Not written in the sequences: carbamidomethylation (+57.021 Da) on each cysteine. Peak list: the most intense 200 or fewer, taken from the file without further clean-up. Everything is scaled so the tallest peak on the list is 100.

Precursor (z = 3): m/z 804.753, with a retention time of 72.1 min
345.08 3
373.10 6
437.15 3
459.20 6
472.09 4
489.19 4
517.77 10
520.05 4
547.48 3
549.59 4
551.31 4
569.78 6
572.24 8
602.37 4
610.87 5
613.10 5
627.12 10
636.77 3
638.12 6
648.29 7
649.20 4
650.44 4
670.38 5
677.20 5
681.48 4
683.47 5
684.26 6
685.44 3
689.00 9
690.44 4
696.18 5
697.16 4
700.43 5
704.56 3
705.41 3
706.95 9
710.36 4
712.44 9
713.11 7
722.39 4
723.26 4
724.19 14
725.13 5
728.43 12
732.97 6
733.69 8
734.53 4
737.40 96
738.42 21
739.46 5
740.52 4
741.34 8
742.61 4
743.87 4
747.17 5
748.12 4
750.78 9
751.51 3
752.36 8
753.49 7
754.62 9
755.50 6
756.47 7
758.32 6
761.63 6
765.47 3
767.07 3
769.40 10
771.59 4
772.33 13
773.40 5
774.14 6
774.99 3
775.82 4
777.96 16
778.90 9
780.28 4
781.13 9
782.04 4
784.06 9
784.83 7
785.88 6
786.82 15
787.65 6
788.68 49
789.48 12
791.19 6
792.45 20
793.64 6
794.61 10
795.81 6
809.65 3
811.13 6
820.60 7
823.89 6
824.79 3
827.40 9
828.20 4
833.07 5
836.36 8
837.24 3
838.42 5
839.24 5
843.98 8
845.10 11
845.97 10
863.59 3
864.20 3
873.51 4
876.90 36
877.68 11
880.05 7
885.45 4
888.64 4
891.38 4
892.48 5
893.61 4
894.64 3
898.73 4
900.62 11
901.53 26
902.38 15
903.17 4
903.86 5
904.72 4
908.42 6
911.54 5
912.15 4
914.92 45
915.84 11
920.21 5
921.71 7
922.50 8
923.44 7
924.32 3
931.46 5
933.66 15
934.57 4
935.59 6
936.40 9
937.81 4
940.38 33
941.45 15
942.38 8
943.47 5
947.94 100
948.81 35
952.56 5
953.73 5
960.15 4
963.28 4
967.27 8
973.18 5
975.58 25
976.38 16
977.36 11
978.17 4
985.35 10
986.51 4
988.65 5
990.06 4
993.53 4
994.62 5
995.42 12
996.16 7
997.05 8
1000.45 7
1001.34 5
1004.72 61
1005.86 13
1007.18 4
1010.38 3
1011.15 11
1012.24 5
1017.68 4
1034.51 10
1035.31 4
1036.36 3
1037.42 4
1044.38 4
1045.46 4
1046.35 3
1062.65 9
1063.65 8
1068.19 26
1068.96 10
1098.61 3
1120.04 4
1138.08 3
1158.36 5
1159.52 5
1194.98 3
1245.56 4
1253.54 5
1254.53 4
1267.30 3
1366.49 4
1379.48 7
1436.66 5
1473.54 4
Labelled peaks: y4 = 459.20, y5 +L = 572.24, y7 +SL = 772.33, y8 +Q[Deamidated] = 901.53, y13 2+ = 733.69, y17 2+ = 975.58, y18 2+ +A = 1011.15, y19 2+ +N = 1068.19, b6 = 722.39, b11 = 1245.56, b19 2+ = 1062.65, b7-NH3 = 792.45, y7 13C = 773.40, b7-NH3 13C = 793.64, y8 13C = 902.38
ID: FENAFLSHVISQHQ[Deamidated]SLLGNIR via the M+1 peak
Estimated confidence: likely, 75%
Could also be: FEN[Deamidated]AFLSHVISQHQSLLGNIR via the M+1 peak, unlikely, 10%
Neutral mass: 2411.237 Da (M+1 peak)

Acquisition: The digesting enzyme was trypsin. For these spectra the fragmentation method was CID. MS2 resolution: low (0.5 m/z tolerance).